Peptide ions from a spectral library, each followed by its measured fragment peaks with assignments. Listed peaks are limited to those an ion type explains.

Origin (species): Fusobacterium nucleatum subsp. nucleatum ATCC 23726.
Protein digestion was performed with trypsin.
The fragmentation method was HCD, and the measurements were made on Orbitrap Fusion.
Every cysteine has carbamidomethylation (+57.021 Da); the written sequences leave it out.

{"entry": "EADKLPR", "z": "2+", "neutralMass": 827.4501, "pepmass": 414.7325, "mz": [88.04, 102.06, 112.09, 157.11, 158.09, 159.08, 173.09, 175.12, 183.08, 183.15, 187.07, 201.09, 211.14, 242.19, 244.13, 248.67, 254.16, 255.15, 257.18, 272.17, 298.10, 305.69, 306.18, 314.69, 341.21, 350.21, 357.21, 367.25, 368.23, 385.26, 405.73, 426.20, 428.25, 496.33, 513.35, 539.28, 610.37, 611.35, 628.38, 699.42], "height": [48, 124, 43, 25, 89, 22, 312, 506, 147, 37, 31, 32, 37, 17, 149, 93, 28, 300, 90, 1000, 34, 15, 17, 79, 16, 76, 40, 28, 52, 648, 97, 22, 21, 34, 489, 108, 15, 44, 343, 59], "assignment": ["immonium D", "a1", "immonium R-NH3", "y1-H2O", "y1-NH3", "int(AD-CO)", "a2", "y1", "b2-H2O", "int(LP-CO)", "int(AD)", "b2", "int(LP)", "int(KL)", "int(DK)", "y4-NH3 2+", "y2-H2O", "y2-NH3", "y4 2+", "y2", "b3-H2O", "y5-H2O 2+", "y5-NH3 2+", "y5 2+", "y6-H2O 2+", "y6 2+", "int(DKL)", "y3-H2O", "y3-NH3", "y3", "precursor-H2O 2+", "b4-H2O", "int(ADKL)", "y4-NH3", "y4", "b5-H2O", "y5-H2O", "y5-NH3", "y5", "y6"]}
Confidence: 99%

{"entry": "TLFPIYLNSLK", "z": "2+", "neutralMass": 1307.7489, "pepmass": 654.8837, "mz": [120.08, 129.10, 130.09, 136.08, 147.11, 173.13, 183.15, 187.14, 200.14, 201.12, 202.08, 211.14, 215.14, 217.13, 228.13, 233.17, 245.13, 249.16, 260.20, 261.16, 277.16, 297.16, 315.17, 347.23, 358.21, 362.21, 374.21, 391.20, 428.25, 443.26, 444.25, 459.26, 461.27, 474.28, 478.23, 487.29, 521.28, 547.82, 557.33, 574.36, 601.34, 688.37, 719.41, 720.40, 737.42, 850.50, 929.55, 930.53, 947.56, 1094.62], "height": [408, 56, 35, 69, 63, 34, 265, 1000, 14, 17, 18, 155, 500, 57, 19, 18, 52, 43, 32, 10, 54, 29, 41, 59, 24, 13, 185, 37, 10, 13, 33, 14, 144, 124, 41, 57, 20, 10, 15, 142, 40, 42, 10, 15, 402, 172, 16, 30, 356, 80], "assignment": ["immonium F", "y1-H2O", "y1-NH3", "immonium Y", "y1", "int(SL-CO)", "int(PI-CO)", "a2", "int(LN-CO)", "int(SL)", "int(NS)", "int(PI)", "b2", "int(FP-CO)", "int(LN)", "int(LF-CO)", "int(FP)", "int(IY-CO)", "y2", "int(LF)", "int(IY)", "int(LNS-H2O)", "int(LNS)", "y3", "int(LFP)", "b3", "int(PIY)", "int(YLN)", "int(LNSL)", "y4-H2O", "y4-NH3", "b4", "y4", "y8 2+", "int(YLNS)", "int(PIYL)", "int(FPIY)", "y9 2+", "y5-NH3", "y5", "int(PIYLN)", "int(PIYLNS)", "y6-H2O", "y6-NH3", "y6", "y7", "y8-H2O", "y8-NH3", "y8", "y9"]}
Confidence: 99%